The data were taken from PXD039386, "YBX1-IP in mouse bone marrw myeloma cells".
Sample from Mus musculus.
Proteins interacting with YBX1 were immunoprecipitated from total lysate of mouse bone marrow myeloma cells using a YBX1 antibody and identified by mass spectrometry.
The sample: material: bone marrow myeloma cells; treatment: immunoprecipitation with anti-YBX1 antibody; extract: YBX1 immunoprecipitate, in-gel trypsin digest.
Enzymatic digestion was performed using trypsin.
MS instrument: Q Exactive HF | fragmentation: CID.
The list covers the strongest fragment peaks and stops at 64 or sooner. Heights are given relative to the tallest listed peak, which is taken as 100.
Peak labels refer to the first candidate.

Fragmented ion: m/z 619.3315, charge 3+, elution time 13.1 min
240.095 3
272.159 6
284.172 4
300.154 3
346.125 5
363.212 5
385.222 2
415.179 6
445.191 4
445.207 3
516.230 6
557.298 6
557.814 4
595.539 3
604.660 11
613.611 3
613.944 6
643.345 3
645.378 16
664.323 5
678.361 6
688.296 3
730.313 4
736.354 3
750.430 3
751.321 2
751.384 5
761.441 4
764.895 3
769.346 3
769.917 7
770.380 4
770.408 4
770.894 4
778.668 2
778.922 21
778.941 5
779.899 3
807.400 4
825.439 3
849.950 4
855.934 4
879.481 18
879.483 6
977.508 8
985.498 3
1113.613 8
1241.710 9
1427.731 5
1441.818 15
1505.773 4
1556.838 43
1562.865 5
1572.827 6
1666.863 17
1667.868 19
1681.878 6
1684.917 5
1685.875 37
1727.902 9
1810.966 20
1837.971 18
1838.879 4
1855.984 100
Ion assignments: 284.17 [y2 +HK] | 385.22 [y3 +T] | 645.38 [y5 +FL] | 879.48 [y7 +PH] | 1113.61 [y9 +PH] | 557.30 [y9(2+)] | 1241.71 [y10 +K] | 1441.82 [y12 +TV] | 1556.84 [y13 +D] | 778.92 [y13(2+)] | 1685.88 [y14 +E] | 300.15 [b2 +(+57.02)-LE] | 415.18 [b3 +D] | 516.23 [b4 +T] | 977.51 [b8] | 1572.83 [b13] | 769.92 [y13-H2O(2+)] | 770.41 [y13-NH3(2+)] | 1667.87 [y14-H2O] | 272.16 [a2] | 1855.98 [parent] | 346.13 [internal EDT] | 445.19 [internal EDTV]
Peptide matches:
1. (+57.02)-LEDTVKPHPHFLTHK (0.85)
2. anything else (0.15)
Molecular formula: C85H130N24O23
Precursor mass error: -0.8 ppm
Explained intensity: 60%
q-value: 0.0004
Protein match: Unconventional myosin-Ic (Myo1c, Q9WTI7)
Neutral mass: 1854.973 Da
Order not fixed by the main ion series: P7-H8, P9-H10, F11-L12, H14-K15